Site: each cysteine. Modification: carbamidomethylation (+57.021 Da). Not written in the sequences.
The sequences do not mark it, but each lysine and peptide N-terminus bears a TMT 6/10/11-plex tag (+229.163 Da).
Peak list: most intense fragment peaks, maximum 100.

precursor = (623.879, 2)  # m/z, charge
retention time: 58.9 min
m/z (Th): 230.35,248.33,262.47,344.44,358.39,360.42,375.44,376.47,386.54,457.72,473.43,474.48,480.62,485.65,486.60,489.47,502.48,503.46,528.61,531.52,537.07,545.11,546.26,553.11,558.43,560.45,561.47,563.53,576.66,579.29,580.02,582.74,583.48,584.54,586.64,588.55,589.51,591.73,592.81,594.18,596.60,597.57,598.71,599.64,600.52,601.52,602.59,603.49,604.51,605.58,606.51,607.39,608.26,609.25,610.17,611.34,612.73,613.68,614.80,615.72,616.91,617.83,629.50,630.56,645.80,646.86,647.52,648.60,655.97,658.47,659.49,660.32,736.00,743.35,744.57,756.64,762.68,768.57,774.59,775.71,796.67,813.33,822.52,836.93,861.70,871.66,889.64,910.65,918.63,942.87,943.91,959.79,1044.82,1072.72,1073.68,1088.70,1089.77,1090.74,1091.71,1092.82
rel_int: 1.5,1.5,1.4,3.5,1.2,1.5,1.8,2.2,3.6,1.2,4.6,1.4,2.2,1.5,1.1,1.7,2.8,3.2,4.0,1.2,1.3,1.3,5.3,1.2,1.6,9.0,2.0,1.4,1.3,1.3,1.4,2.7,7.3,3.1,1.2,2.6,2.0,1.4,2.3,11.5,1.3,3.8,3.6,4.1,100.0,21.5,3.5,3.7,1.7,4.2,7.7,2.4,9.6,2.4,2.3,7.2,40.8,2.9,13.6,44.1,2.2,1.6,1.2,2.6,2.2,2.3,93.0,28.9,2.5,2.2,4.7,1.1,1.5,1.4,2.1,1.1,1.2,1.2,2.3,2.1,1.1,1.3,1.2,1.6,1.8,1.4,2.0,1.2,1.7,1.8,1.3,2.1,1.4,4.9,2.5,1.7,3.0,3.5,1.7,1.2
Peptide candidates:
  RVDPVYIR	85%
PTMs: only the fixed ones
Chemical formula: C54[13C]4H96N15[15N]O14
Bond coverage: 4 of 7
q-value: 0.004
Protein: Acetyl-CoA carboxylase 1 (Acaca, Q5SWU9)
Location: 2138-2145
Organism: Mus musculus
Precursor neutral mass: 1245.743 Da
Residues the ladder does not order: V2-D3, P4-Y6
Labelled peaks:
- 386.54: b(1)
- 583.48: b(3)-NH3
- 584.54: b(3)-NH3 isotope
- 600.52: b(3)
- 601.52: b(3) isotope
- 614.80: precursor-H2O(2+)
- 630.56: y(5)-NH3
- 647.52: y(5)
- 648.60: y(5) isotope
- 744.57: y(6)-H2O
- 959.79: b(6)
- 1072.72: b(7)
- 1073.68: b(7) isotope

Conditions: The sample was obtained from Mus musculus. Experimental condition: strain: CL4 TCR transgenic BALB/c; material: CD8+ cytotoxic T cells; medium: IL-2 medium; extract: streptavidin pull-down of APEX2 biotinylated proteins. The proteins had been digested by trypsin. Fragmentation: CID; instrument: Orbitrap Fusion. Fragments were measured at unit resolution, so match them within 0.5 m/z.